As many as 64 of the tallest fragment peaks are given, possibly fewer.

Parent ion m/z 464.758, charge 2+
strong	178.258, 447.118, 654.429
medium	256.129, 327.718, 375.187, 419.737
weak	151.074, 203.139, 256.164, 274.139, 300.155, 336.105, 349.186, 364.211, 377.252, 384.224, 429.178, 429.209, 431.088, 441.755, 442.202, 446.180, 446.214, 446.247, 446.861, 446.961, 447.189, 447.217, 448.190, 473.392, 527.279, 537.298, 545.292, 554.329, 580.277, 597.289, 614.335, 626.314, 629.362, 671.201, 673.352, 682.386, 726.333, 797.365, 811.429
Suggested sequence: GVVQGLQEV
Probability: 90%
PTMs: none | Calculated monoisotopic mass: 927.5025 Da | Backbone bonds with an ion: 5 of 8 | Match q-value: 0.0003 | Source protein: L-serine dehydratase/L-threonine deaminase (SDS, P20132) | Taxon: Homo sapiens
Labelled peaks: 375.187 = y3; 554.329 = b6; 673.352 = y6; 545.292 = y5; 384.224 = b4; 811.429 = b8; 682.386 = b7; 537.298 = b6-NH3; 256.164 = b3; 527.279 = y5-H2O

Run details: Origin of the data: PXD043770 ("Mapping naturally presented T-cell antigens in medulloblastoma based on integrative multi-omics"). Species sampled: Homo sapiens. There was no protease digestion in this experiment. How were the spectra acquired? On Orbitrap Fusion Lumos, using CID.